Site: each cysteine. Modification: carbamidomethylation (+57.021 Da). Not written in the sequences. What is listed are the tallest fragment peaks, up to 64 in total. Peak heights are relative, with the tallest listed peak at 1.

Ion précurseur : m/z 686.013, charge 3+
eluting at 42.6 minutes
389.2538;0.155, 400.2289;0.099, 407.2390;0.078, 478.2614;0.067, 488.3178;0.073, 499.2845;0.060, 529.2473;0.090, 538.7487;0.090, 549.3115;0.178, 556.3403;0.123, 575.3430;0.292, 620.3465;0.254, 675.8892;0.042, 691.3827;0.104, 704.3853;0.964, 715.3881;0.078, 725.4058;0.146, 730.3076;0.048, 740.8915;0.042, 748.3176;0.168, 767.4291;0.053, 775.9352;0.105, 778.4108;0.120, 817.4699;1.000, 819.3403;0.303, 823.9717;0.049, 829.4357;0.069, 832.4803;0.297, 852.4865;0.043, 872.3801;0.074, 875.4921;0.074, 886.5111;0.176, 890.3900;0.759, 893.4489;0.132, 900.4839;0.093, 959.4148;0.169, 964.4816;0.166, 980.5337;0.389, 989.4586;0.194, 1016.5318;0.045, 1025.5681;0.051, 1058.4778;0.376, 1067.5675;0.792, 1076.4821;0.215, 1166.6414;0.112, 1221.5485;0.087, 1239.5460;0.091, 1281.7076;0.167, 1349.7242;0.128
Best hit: (pyro)-QYSEKEAAVSYLESVIEK - good, 90%
Modified residues: cyclisation to pyroglutamate on the N-terminus
Elemental formula: C92H142N20O33
Backbone bonds with an ion: 7 of 17
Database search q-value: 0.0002
Neutral mass: 2055.017 Da
Residues the ladder does not order: Q1-E6, S14-K18
Ion assignments:
- y7-H2O++, 400.23
- b10++, 538.75
- y5, 575.34
- y6, 704.39
- b6-H2O, 730.31
- b6, 748.32
- y7, 817.47
- b8-H2O, 872.38
- b8, 890.39
- y17-NH3++, 964.48
- y8, 980.53
- b9, 989.46
- b10-H2O, 1058.48
- y9, 1067.57
- b10, 1076.48
- y10, 1166.64
- b11-H2O, 1221.55
- b11, 1239.55
Probable co-eluting peptide: LTAFELVHEKIPATLIADSAAAALM(ox)K, 4+, precursor 685.88. Ions: y5 549.31, y6 620.35, y7 691.38, y8 778.41, y9 893.45

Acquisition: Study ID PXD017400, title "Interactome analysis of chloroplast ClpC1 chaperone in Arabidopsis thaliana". Taxon: Arabidopsis thaliana. Conditions of this sample: material: rosette leaf, StrepTactin affinity eluate. Enzyme used for proteolysis: trypsin. The instrument used was Q Exactive.